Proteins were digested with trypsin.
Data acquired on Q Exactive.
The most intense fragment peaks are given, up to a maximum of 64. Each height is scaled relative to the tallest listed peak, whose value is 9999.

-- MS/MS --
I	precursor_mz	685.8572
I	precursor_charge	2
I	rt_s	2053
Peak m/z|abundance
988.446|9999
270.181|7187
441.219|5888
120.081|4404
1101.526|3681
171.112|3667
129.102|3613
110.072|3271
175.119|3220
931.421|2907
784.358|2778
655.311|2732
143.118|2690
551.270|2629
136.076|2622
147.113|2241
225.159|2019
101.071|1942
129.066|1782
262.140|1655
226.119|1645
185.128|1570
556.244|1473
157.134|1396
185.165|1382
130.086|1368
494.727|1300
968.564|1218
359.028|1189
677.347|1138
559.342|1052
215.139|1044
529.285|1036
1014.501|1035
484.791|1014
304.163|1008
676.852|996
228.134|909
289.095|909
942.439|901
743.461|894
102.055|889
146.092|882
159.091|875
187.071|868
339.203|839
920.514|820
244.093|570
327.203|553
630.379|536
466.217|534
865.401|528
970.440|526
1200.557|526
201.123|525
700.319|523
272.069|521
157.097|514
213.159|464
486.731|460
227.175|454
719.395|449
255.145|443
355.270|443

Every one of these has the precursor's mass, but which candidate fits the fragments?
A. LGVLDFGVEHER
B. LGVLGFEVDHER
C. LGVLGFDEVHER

Answer: B
The b and y ions that match come to 9 for A, 14 for B and 12 for C.

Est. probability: 99%
Annotation: 102.055 Imm-E | 110.072 Imm-H | 120.081 Imm-F | 129.102 internal GV-28 | 143.118 a2 | 157.097 internal GV | 171.112 b2 | 175.119 y1 | 185.165 internal VL-28 | 213.159 internal VL | 270.181 b3 | 304.163 y2 | 327.203 internal GVLG | 441.219 y3 | 466.217 y7^2 | 494.727 y8^2 | 551.270 y9^2 | 556.244 y4 | 655.311 y5 | 676.852 parent-18^2 | 677.347 parent-17^2 | 784.358 y6 | 931.421 y7 | 970.440 y8-18 | 988.446 y8 | 1101.526 y9